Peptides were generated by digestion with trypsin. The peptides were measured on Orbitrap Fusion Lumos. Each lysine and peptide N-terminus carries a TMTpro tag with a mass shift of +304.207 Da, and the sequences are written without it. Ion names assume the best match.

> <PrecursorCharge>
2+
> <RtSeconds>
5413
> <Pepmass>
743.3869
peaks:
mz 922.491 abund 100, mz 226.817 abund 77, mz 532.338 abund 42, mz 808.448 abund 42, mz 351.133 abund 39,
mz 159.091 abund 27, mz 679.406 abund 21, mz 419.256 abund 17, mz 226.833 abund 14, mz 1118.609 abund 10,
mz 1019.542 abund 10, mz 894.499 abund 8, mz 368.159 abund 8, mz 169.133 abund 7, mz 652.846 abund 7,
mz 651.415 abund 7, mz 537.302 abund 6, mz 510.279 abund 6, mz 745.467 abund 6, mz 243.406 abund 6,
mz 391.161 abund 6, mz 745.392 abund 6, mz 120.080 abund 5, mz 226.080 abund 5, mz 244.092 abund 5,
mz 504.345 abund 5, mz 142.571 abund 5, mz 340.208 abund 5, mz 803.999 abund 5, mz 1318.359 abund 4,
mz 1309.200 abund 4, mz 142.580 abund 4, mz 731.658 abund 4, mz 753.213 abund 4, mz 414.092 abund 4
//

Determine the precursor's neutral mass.
1484.759 Da, i.e. (m/z − 1.00728) × 2.

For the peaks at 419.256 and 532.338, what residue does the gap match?
Delta = 113.082; match: leucine or isoleucine (L/I) (residue mass 113.084).

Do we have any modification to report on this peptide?
No reportable modification.

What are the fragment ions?
b5+ 922.491; b2+ 532.338; b4+ 808.448; immonium W 159.091; b3+ 679.406; b1+ 419.256; b7+ 1118.609; b6+ 1019.542; a5+ 894.499; y2+ 368.159; a3+ 651.415; internal-FEN 391.161; immonium F 120.080; internal-EN-H2O 226.080; internal-EN 244.092; a2+ 504.345

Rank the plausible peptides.
NIFENPVWY, 99%

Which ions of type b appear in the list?
b1, b2, b3, b4, b5, b6 and b7.

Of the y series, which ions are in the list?
y2.

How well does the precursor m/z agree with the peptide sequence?
Error -2.2 ppm vs. calculated m/z 743.3885.